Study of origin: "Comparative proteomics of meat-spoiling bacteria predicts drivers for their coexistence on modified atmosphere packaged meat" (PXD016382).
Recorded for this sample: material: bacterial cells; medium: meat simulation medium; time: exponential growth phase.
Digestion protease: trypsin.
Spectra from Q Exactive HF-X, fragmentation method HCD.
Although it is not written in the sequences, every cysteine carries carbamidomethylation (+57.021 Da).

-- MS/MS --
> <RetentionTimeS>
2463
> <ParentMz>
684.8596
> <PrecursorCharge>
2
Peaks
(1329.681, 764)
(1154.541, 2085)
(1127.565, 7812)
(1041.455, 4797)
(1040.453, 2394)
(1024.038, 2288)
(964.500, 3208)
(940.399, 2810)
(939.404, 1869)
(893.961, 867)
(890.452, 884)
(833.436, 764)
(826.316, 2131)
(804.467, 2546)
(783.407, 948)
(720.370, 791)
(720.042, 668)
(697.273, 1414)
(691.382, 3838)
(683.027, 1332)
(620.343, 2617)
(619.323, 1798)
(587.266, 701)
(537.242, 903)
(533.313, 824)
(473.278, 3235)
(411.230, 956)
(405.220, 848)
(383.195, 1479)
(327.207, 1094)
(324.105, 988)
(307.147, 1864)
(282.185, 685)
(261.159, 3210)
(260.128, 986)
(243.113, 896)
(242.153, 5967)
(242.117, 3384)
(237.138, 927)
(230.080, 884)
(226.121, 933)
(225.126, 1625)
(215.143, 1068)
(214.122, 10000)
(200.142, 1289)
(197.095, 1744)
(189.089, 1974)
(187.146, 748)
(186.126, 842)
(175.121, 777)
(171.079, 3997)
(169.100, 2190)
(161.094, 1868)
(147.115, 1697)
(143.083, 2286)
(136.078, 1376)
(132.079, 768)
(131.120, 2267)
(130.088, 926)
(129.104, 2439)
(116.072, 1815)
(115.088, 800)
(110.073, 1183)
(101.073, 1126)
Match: IQYCLASSATVR 0.99
Chemical formula: C58H97N17O19S | Precursor mass error: +13.1 ppm | Share of listed intensity explained: 30% | Cleavages seen: 7 of 11 | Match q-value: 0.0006 | Taxon: Carnobacterium maltaromaticum | Precursor neutral mass: 1367.705 Da | Stretches of unproven order: I1-Q2, S8-V11
Fragment ions:
* 1127.565 = y10
* 242.153 = b2
* 691.382 = y7
* 242.117 = internal-SAT-H2O
* 964.500 = y9
* 620.343 = y6
* 804.467 = y8
* 225.126 = b2-NH3
* 136.078 = imm(Y)
* 101.073 = imm(Q)
* 260.128 = internal-SAT
* 405.220 = b3
* 533.313 = y5
* 175.121 = y1
Probably mixed in: VNITLECTECK, 2+, precursor 683.83. Ions: y1 147.115, b2 214.122, y2 307.147, b3 327.207, y4 537.242, y5 697.273, y6 826.316, y7 939.404, y8 1040.453